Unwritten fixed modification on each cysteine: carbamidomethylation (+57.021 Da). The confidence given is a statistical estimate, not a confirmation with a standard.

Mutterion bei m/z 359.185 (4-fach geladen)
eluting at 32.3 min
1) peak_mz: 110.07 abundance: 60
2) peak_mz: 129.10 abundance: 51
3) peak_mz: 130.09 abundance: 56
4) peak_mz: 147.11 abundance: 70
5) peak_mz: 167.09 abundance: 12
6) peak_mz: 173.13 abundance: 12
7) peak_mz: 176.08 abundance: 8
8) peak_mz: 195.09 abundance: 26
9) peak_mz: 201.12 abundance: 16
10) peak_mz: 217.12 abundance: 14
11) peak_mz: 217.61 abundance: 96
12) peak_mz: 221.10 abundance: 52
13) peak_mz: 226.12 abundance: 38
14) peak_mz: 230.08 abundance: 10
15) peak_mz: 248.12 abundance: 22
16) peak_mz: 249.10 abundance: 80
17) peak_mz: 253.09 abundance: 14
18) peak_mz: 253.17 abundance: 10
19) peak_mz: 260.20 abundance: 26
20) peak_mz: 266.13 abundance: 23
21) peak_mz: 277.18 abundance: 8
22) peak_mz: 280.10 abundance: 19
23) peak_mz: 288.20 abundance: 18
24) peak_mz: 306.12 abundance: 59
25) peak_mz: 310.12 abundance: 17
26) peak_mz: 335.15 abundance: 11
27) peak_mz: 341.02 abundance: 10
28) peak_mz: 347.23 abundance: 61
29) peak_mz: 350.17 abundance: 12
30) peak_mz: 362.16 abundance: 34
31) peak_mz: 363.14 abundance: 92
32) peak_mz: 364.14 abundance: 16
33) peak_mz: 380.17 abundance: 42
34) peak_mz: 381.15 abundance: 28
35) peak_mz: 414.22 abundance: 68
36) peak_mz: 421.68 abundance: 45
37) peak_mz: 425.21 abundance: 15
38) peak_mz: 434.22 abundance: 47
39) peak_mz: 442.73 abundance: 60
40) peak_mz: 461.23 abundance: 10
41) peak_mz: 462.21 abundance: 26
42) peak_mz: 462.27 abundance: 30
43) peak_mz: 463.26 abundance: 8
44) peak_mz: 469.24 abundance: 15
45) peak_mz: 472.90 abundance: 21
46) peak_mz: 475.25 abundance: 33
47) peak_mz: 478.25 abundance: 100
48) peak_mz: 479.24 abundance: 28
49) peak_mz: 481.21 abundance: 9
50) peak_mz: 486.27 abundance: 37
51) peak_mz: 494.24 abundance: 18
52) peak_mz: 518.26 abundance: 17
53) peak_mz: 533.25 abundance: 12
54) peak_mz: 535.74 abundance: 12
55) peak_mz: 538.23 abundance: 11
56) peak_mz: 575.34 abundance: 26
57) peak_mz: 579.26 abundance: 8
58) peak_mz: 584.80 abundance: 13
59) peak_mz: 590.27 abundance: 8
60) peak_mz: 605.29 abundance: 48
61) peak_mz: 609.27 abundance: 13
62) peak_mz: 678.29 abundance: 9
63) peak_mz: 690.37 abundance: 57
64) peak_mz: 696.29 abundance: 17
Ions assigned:
imm(H) 110.07
y1-H2O 129.10
y1-NH3 130.09
y1 147.11
internal-HG-CO 167.09
internal-SL-CO 173.13
internal-HG 195.09
internal-SL 201.12
b2-H2O 248.12
b2-NH3 249.10
internal-HD 253.09
y2 260.20
b2 266.13
b3-NH3 306.12
internal-GHD 310.12
y3 347.23
b4-H2O 362.16
b4-NH3 363.14
b4 380.17
internal-AGHD 381.15
y7++ 414.22
b9-NH3++ 421.68
y8-NH3++ 434.22
y8++ 442.73
b5-H2O 461.23
b5-NH3 462.21
y9-H2O++ 469.24
y9++ 478.25
b5 479.24
internal-HDLN[Deamidated] 481.21
b6-NH3 533.25
b11-NH3++ 535.74
y5 575.34
b12-NH3++ 579.26
y12++ 584.80
b7-NH3 590.27
y6 690.37
ID: QHGGVAGHDLN[Deamidated]SLK (0.99)
Theoretical neutral mass: 1432.7059 Da
Cleavages seen: 10 of 13
Species: Homo sapiens
Measured neutral mass: 1432.711 Da

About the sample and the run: The material is from Homo sapiens. Protease for the digest: trypsin. MS/MS fragmentation: HCD.